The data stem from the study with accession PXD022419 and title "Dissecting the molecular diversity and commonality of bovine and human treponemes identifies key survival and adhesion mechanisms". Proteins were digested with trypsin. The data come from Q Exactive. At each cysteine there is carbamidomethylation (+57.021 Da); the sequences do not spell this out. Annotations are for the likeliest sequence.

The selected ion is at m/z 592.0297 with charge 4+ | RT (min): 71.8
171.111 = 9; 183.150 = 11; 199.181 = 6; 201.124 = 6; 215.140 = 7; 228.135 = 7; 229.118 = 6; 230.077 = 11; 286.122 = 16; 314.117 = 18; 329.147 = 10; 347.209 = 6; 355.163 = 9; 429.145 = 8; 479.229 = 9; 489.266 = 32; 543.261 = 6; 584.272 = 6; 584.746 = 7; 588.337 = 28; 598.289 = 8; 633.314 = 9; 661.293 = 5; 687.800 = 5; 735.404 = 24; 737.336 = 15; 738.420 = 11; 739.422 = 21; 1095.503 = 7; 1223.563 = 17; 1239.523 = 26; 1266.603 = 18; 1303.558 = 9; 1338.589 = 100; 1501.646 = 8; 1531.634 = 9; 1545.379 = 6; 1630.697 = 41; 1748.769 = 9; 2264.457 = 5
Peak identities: 489.266: y4 | 588.337: y5 | 735.404: y6 | 1748.769: y14 | 171.111: b2 | 228.135: b3 | 1095.503: b10 | 1223.563: b11 | 1338.589: b12 | 1501.646: b13 | 1630.697: b14 | 215.140: internal IT | 230.077: internal DN | 329.147: internal VDN
Suggested sequence: VAGFIEPITEQDYEFVDNIK with a calcium ion in place of two protons (+37.947 Da); the site is not settled
Assignment confidence: very likely, 90%
Precursor neutral mass: 2364.090 Da